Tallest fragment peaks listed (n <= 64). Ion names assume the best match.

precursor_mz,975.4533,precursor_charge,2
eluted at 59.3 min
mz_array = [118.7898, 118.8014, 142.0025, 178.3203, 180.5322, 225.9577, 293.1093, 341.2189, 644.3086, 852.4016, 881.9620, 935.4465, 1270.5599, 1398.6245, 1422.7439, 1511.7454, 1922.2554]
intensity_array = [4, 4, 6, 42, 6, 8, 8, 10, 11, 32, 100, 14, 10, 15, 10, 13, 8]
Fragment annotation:
852.4016 → b7
1398.6245 → b12
1511.7454 → b13
1270.5599 → b11
293.1093 → y2-H2O
Shortlist: {"NPVEHFQPYSAQLQEY": 0.85}
Modifications: none
Formula: C89H124N22O28
Calculated mass: 1948.8955 Da
Matched intensity: 26%
Cleavages seen: 4 of 15
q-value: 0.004
Neutral mass: 1948.892 Da
Cleavage: one end was not made by the enzyme

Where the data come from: The study's record names Yarrowia lipolytica and Rhodotorula toruloides. Cleavage enzyme: trypsin. The spectra were recorded with HCD fragmentation.